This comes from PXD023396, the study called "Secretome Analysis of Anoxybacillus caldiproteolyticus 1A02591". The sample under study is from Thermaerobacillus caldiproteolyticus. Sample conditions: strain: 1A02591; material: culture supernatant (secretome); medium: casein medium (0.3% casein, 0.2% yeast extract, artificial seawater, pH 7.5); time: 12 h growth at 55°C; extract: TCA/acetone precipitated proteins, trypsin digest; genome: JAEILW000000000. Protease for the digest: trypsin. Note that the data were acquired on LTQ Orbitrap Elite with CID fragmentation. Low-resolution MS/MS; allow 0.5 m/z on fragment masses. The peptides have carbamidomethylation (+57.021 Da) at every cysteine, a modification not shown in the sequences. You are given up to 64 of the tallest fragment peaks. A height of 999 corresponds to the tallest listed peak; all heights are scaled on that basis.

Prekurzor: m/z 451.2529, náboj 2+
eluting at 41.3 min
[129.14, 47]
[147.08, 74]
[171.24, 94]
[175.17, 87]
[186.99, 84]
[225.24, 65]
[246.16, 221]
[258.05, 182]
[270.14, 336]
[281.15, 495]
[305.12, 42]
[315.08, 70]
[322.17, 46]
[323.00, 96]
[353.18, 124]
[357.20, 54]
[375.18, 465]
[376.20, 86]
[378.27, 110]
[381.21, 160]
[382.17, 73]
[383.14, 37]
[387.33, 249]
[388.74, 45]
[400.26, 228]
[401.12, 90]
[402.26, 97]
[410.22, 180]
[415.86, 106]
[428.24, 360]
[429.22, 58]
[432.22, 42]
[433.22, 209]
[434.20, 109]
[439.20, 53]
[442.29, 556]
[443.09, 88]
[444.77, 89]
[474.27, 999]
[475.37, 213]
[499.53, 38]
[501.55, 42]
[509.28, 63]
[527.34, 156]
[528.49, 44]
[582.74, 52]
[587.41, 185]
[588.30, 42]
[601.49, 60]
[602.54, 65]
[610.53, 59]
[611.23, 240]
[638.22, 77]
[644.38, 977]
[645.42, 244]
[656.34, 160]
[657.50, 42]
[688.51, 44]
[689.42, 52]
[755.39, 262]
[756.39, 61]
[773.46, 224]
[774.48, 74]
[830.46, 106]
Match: AGEGIVEVK
Certainty: firm, 99%
PTMs: none | Mass error: -0.4 ppm | Matched intensity: 67% | Cleavages seen: 8 of 8 | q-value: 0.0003 | Protein: Proline--tRNA ligase (proS, A0A7W0BYY8) | Protein positions: 534-542 | Taxon: Thermaerobacillus caldiproteolyticus | Precursor neutral mass: 900.491 Da
Explained peaks:
| m/z | ion |
|---|---|
| 147.08 | y1 |
| 246.16 | y2 |
| 258.05 | b3 |
| 315.08 | b4 |
| 323.00 | y6++ |
| 357.20 | y3-H2O |
| 375.18 | y3 |
| 376.20 | y3 13C |
| 387.33 | y7++ |
| 400.26 | a5 |
| 410.22 | b5-H2O |
| 415.86 | y8++ |
| 428.24 | b5 |
| 429.22 | b5 13C |
| 442.29 | precursor-H2O++ |
| 474.27 | y4 |
| 475.37 | y4 13C |
| 509.28 | b6-H2O |
| 527.34 | b6 |
| 528.49 | b6 13C |
| 587.41 | y5 |
| 588.30 | y5 13C |
| 638.22 | b7-H2O |
| 644.38 | y6 |
| 645.42 | y6 13C |
| 656.34 | b7 |
| 657.50 | b7 13C |
| 755.39 | b8 |
| 773.46 | y7 |
| 774.48 | y7 13C |
| 830.46 | y8 |